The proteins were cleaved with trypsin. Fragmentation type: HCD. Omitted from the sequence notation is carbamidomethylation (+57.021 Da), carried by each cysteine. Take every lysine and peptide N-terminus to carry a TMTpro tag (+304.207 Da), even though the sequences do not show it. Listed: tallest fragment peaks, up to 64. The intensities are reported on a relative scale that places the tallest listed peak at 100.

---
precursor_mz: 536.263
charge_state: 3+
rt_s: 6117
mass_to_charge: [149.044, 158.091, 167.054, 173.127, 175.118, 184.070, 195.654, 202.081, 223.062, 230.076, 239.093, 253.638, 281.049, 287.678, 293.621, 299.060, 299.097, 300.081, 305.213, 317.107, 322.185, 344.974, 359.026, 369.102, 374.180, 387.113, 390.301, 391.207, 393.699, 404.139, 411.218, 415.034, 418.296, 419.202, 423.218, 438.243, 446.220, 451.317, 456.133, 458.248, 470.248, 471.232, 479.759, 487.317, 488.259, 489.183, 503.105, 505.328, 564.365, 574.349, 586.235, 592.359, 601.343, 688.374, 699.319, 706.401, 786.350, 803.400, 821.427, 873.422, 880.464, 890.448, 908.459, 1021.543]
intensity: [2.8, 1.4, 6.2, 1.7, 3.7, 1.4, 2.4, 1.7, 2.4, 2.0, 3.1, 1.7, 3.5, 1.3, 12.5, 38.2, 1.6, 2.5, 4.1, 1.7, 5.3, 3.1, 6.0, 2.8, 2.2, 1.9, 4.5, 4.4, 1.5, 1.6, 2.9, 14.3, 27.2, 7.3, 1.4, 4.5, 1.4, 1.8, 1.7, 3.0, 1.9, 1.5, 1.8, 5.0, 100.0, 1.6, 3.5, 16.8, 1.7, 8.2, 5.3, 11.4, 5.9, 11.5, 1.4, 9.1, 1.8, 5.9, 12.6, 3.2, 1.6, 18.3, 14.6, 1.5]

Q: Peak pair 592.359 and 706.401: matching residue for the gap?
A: The peaks are 114.042 apart, matching asparagine (N) with residue mass 114.043.

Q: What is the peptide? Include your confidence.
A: ISSNDSLPS(ph)FR
Probability correct: 0.99
Other contenders: none close

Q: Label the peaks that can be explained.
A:
158.091 → y1-NH3
175.118 → y1
184.070 → int(SN-H2O)
202.081 → int(SN)
230.076 → int(ND)
293.621 → y4 2+
299.097 → int(SND-H2O)
305.213 → tag ion
317.107 → int(SND)
322.185 → y2
390.301 → a1
391.207 → y3-H3PO4
404.139 → int(SSND)
418.296 → b1
487.317 → b2-H2O
488.259 → y4-H3PO4
489.183 → y3
505.328 → b2
564.365 → a3
574.349 → b3-H2O
586.235 → y4
592.359 → b3
601.343 → y5-H3PO4
688.374 → y6-H3PO4
699.319 → y5
706.401 → b4
786.350 → y6
803.400 → y7-H3PO4
821.427 → b5
880.464 → a6
890.448 → b6-H2O
908.459 → b6
1021.543 → b7

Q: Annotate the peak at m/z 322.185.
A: You are looking at y2 at m/z 322.185, which corresponds to the last 2 residues (FR), charge 1+.